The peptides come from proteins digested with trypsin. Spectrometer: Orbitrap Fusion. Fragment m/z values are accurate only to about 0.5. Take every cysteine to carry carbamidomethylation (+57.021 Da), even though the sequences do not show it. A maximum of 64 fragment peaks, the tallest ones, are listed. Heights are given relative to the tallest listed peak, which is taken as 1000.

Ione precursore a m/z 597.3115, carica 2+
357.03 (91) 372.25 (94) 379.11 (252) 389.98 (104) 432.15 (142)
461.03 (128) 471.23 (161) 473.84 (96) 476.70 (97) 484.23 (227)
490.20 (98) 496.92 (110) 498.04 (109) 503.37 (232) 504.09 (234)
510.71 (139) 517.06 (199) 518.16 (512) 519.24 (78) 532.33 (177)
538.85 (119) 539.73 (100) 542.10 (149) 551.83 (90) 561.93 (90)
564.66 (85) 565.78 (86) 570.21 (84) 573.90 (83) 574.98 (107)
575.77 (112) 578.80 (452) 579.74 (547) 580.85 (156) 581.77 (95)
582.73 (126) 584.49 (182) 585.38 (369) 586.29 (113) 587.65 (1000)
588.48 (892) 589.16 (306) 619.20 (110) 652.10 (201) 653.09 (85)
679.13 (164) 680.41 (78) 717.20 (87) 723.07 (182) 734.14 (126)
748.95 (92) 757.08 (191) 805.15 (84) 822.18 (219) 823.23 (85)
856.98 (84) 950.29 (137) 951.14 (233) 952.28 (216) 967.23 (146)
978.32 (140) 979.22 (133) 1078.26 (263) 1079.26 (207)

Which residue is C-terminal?
That is proline (P).

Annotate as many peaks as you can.
542.10 [y5+]; 652.10 [b6+]; 723.07 [b7+ +A]; 822.18 [b8+ +V]; 805.15 [b8-NH3+]; 950.29 [y9+ or b9+]; 1078.26 [y10+ or b10+]; 589.16 [parent-NH3++]; 653.09 [b6+ M+1]; 823.23 [b8+ M+1]

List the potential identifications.
DQPPTLAVQQP (0.95)

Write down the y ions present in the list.
y5.